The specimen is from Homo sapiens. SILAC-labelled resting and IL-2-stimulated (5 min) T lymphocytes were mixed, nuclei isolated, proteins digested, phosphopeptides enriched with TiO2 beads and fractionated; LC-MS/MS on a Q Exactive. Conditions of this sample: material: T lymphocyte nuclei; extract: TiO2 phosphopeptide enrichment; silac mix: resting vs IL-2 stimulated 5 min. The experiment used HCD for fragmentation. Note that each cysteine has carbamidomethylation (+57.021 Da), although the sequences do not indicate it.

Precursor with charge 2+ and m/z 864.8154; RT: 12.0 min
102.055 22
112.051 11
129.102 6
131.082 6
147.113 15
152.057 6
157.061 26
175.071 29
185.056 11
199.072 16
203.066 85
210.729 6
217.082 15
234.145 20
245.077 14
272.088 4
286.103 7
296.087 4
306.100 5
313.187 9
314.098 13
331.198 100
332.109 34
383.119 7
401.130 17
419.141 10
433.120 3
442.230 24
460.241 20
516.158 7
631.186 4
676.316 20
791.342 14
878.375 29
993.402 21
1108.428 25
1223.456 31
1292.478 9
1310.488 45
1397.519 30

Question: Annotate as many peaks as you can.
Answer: 331.198 [y3] | 203.066 [b2] | 1310.488 [y12] | 332.109 [b3] | 1223.456 [y11] | 1397.519 [y13] | 175.071 [a2] | 878.375 [y8] | 1108.428 [y10] | 442.230 [y4-18] | 102.055 [immonium E] | 993.402 [y9] | 460.241 [y4] | 676.316 [y6] | 234.145 [y2] | 401.130 [b4-18] | 199.072 [int. ES-18] | 147.113 [y1] | 217.082 [int. ES] | 791.342 [y7] | 245.077 [int. DE] | 314.098 [b3-18] | 185.056 [b2-18] | 419.141 [b4] | 1292.478 [y12-18] | 313.187 [y3-18] | 129.102 [y1-18] | 433.120 [int. SDDD]

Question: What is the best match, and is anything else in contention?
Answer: SDESSDDDSDSEEPSK - 99%

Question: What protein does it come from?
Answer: Receptor-type tyrosine-protein phosphatase C (PTPRC, P08575), residues 1001 to 1016.